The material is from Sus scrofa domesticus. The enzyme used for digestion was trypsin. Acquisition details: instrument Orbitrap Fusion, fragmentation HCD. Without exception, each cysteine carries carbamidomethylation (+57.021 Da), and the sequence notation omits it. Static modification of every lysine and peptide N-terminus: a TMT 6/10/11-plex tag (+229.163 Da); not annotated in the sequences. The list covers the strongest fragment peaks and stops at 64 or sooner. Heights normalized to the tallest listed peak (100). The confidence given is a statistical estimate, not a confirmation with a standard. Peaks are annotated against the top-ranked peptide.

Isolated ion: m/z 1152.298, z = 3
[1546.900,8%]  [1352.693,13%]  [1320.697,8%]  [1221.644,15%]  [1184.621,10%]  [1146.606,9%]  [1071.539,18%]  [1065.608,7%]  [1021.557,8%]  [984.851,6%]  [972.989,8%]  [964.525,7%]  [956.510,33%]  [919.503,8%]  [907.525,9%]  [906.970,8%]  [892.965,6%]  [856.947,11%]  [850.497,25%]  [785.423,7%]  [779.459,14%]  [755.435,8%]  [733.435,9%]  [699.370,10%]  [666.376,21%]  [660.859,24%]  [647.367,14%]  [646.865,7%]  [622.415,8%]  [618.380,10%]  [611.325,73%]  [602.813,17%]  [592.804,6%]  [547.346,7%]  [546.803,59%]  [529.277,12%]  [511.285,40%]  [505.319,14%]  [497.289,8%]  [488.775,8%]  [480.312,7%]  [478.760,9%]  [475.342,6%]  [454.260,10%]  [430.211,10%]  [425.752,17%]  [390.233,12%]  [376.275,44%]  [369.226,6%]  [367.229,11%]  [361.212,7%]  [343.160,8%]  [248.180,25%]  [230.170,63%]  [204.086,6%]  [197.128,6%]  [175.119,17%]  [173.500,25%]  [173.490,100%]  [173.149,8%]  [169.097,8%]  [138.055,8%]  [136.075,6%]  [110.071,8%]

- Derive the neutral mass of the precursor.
  3453.872 Da = 3 × (m/z − 1.00728).

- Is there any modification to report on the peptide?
  Yes, it is modified: deamidation on N22.

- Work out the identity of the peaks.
  110.07: imm. H, 169.10: PA internal, 197.13: PV internal, 230.17: cleaved tag, 343.16: IN[Deamidated]GG internal, 367.23: b1, 376.28: y1, 390.23: b5++, 425.75: b6++, 430.21: PAFN internal, 454.26: b7++, 478.76: y8++, 480.31: b2, 511.29: b8++, 529.28: PAFNV internal, 546.80: b9++, 547.35: y3, 602.81: b10-NH3++, 611.33: b10++, 618.38: y4, 660.86: b11++, 666.38: b4, 699.37: y12++, 755.44: y5, 779.46: b5, 850.50: b6, 856.95: y15++, 907.53: b7, 956.51: y8, 1021.56: b8, 1071.54: y9, 1184.62: y10, 1221.64: b10, 1320.70: b11

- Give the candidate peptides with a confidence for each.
  HIADLAGNAEVILPVPAFNVIN[Deamidated]GGSHAGNK
Confidence: 0.99